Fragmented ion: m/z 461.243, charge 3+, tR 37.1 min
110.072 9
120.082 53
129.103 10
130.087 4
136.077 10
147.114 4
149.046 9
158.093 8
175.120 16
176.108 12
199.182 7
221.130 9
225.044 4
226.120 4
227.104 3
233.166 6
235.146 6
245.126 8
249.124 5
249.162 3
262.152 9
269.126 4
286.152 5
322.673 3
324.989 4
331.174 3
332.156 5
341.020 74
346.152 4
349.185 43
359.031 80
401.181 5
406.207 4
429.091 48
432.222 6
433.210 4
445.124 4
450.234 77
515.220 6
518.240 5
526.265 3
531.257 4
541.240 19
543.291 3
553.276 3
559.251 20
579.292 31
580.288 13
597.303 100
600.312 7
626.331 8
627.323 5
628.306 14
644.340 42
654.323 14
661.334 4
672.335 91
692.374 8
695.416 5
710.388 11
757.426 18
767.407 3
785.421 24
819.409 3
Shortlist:
  ERN(+0.98)GTLIFTSSR: very strong
Calculated mass: 1380.6997 Da
Matched intensity: 62%
From protein: Proline-rich protein 14 (PRR14, Q9BWN1)
Protein positions: 504-515
Protein's organism: Homo sapiens
Observed mass: 1380.707 Da
Order not fixed by the main ion series: E1-R2, G4-T5
Ion assignments: 175.120 -> y1, 262.152 -> y2, 349.185 -> y3, 450.234 -> y4, 597.303 -> y5, 710.388 -> y6, 286.152 -> b2, 401.181 -> b3, 559.251 -> b5, 672.335 -> b6, 785.421 -> b7, 158.093 -> y1-NH3, 245.126 -> y2-NH3, 331.174 -> y3-H2O, 332.156 -> y3-NH3, 432.222 -> y4-H2O, 433.210 -> y4-NH3, 579.292 -> y5-H2O, 692.374 -> y6-H2O, 269.126 -> b2-NH3, 541.240 -> b5-H2O, 654.323 -> b6-H2O, 767.407 -> b7-H2O, 531.257 -> a5, 644.340 -> a6, 757.426 -> a7, 221.130 -> FT-CO internal, 249.124 -> FT internal, 120.082 -> imm(F)

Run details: This one is from Homo sapiens. Digestion: trypsin. The fragmentation method was HCD.